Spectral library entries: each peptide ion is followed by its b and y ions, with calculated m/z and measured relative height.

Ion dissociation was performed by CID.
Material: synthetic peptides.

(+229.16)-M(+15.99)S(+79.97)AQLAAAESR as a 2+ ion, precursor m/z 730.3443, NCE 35
262.151	320	y2
267.138	10	y5^2+
359.198	50	y7^2+
377.206	130	b1
391.194	120	y3
423.227	10	y8^2+
458.746	70	y9^2+
462.231	210	y4
533.268	290	y5
542.245	200	y10^2+
544.204	280	b2
604.305	410	y6
615.241	250	b3
717.389	340	y7
743.300	180	b4
845.448	180	y8
856.384	200	b5
916.485	999	y9
927.421	170	b6
998.458	200	b7
1069.495	120	b8
1083.483	150	y10
1198.538	290	b9
1285.570	120	b10

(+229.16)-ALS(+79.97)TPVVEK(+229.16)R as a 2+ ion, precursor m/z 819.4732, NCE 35
301.207	70	b1
414.291	170	b2
478.808	10	y6^2+
529.332	30	y7^2+
532.377	400	y2
581.290	10	b3
612.831	110	y8^2+
661.419	120	y3
669.373	40	y9^2+
732.417	50	b9^2+
760.488	150	y4
779.390	999	b5
859.556	20	y5
878.459	20	b6
956.609	450	y6
977.527	50	b7
1057.657	380	y7
1106.570	140	b8
1224.655	40	y8
1337.739	20	y9
1463.828	40	b9

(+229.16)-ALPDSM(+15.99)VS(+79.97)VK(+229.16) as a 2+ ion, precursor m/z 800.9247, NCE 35
301.207	390	b1
376.276	979	y1
414.291	979	b2
444.727	50	y5^2+
475.344	689	y2
488.243	60	y6^2+
511.344	80	b3
545.756	180	y7^2+
594.283	30	y8^2+
626.371	999	b4
642.343	240	y3
650.825	240	y9^2+
713.403	160	b5
741.411	220	y4
860.439	150	b6
888.446	70	y5
959.507	170	b7
975.478	539	y6
1090.505	410	y7
1126.505	40	b8
1187.558	360	y8
1225.574	210	b9
1300.642	60	y9

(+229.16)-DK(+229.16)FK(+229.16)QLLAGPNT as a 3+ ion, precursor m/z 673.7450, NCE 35
331.161	91	y3
345.197	68	b1
351.731	23	b2^2+
388.183	68	y4
459.220	23	y5
572.304	23	y6
603.894	68	b4^2+
659.390	91	y10^2+
702.455	45	b2
724.466	295	b6^2+
781.008	636	b7^2+
816.526	590	b8^2+
838.019	136	y11^2+
845.037	999	b9^2+
950.585	68	b11^2+

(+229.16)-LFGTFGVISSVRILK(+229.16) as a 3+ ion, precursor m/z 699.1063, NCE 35
245.184	34	y2^2+
343.254	247	b1
376.276	595	y1
429.310	90	y5^2+
472.826	157	y6^2+
489.360	303	y2
490.323	281	b2
516.342	101	y7^2+
547.344	135	b3
572.884	90	y8^2+
602.444	393	y3
622.419	135	y9^2+
648.392	258	b4
650.929	314	y10^2+
724.464	202	y11^2+
747.438	270	b12^2+
758.545	90	y4
774.987	56	y12^2+
795.460	180	b5
803.980	662	b13^2+
852.482	247	b6
857.613	79	y5
860.522	236	b14^2+
877.032	999	y14^2+
944.645	79	y6
951.550	258	b7
1031.677	112	y7
1064.634	67	b8
1144.761	67	y8
1151.666	34	b9
1238.698	45	b10
1243.830	56	y9
1300.851	22	y10
1337.767	11	b11
1606.952	11	b13

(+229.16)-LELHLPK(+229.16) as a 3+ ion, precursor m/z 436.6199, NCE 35
237.168	50	y2^2+
343.254	20	b1
361.724	999	b4^2+
376.276	579	y1
418.266	559	b5^2+
418.781	619	y5^2+
466.792	100	b6^2+
472.297	380	b2
473.328	789	y2
483.303	20	y6^2+
585.381	579	b3
586.413	270	y3
722.440	70	b4
723.471	70	y4
835.524	20	b5

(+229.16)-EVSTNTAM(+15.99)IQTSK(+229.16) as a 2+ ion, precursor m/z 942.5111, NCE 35
359.213	874	b1
376.276	425	y1
458.281	674	b2
463.308	575	y2
545.313	350	b3
564.355	799	y3
646.361	275	b4
692.414	999	y4
760.404	450	b5
763.408	50	y12^2+
805.498	624	y5
861.452	699	b6
932.489	400	b7
952.534	250	y6
1023.571	375	y7
1079.524	425	b8
1124.618	300	y8
1192.608	425	b9
1238.661	300	y9
1320.667	400	b10
1339.709	175	y10
1421.714	50	b11
1426.741	549	y11
1508.746	200	b12
1525.809	350	y12

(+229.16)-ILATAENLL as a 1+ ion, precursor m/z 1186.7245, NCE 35
343.254	30	b1
456.338	120	b2
527.375	160	b3
628.423	150	b4
699.460	160	b5
828.503	360	b6
844.477	20	y8
942.546	649	b7
1055.630	999	b8

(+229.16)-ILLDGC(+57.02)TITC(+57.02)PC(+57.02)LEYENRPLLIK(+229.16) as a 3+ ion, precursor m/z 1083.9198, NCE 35
343.254	70	b1
376.276	130	y1
456.338	150	b2
489.360	70	y2
541.866	100	y7^2+
569.422	100	b3
602.444	30	y3
606.387	10	y8^2+
684.449	589	b4
687.919	140	y9^2+
715.528	10	y4
741.471	30	b5
752.440	40	y10^2+
808.982	40	y11^2+
812.581	160	y5
888.998	10	y12^2+
901.501	70	b6
937.524	370	y13^2+
968.682	40	y6
1002.549	90	b7
1017.539	140	y14^2+
1068.063	180	y15^2+
1115.633	90	b8
1124.605	90	y16^2+
1175.129	130	y17^2+
1211.767	30	y8
1216.681	60	b9
1219.589	140	b18^2+
1255.144	90	y18^2+
1268.116	10	b19^2+
1283.655	999	y19^2+
1324.658	40	b20^2+
1341.169	200	y20^2+
1374.831	80	y9
1376.712	120	b10
1381.200	60	b21^2+
1397.711	150	y21^2+
1437.742	90	b22^2+
1454.253	270	y22^2+
1503.873	50	y10
1616.957	30	y11
1874.041	90	y13
1875.922	40	b14

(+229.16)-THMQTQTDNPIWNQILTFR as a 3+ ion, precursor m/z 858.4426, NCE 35
322.187	59	y2
331.218	39	b1
364.192	20	b4^2+
414.715	529	b5^2+
423.235	274	y3
446.256	20	y7^2+
468.277	78	b2
478.745	78	b6^2+
529.269	78	b7^2+
536.319	372	y4
539.296	59	y8^2+
586.782	176	b8^2+
595.838	20	y9^2+
599.317	353	b3
643.803	940	b9^2+
649.403	333	y5
692.330	294	b10^2+
701.385	118	y11^2+
727.376	235	b4
748.872	627	b11^2+
758.899	59	y12^2+
777.462	196	y6
809.423	137	y13^2+
828.424	255	b5
841.912	353	b12^2+
873.452	20	y14^2+
891.505	529	y7
898.933	137	b13^2+
923.976	20	y15^2+
956.482	118	b6
962.962	255	b14^2+
1019.504	568	b15^2+
1053.526	39	y17^2+
1057.530	39	b7
1076.046	764	b16^2+
1077.584	999	y8
1122.055	39	y18^2+
1126.570	157	b17^2+
1172.557	157	b8
1190.668	176	y9
1200.104	59	b18^2+
1286.600	235	b9
1287.721	411	y10
1401.764	78	y11
1496.736	20	b11
1516.791	20	y12

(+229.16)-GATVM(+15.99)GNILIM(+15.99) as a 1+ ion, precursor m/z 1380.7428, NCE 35
459.276	20	b3
558.345	60	b4
705.380	40	b5
762.402	20	b6
823.405	10	y7
876.445	110	b7
989.529	280	b8
1102.613	420	b9
1215.697	999	b10

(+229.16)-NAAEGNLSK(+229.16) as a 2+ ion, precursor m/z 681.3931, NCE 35
344.213	193	b1
345.721	42	y4^2+
374.232	25	y5^2+
376.276	168	y1
415.250	235	b2
463.308	235	y2
474.272	34	y7^2+
486.287	143	b3
509.790	34	y8^2+
576.392	134	y3
615.330	428	b4
672.351	999	b5
690.435	50	y4
747.456	378	y5
786.394	134	b6
876.499	193	y6
899.478	168	b7
947.536	210	y7
986.510	84	b8
1018.573	118	y8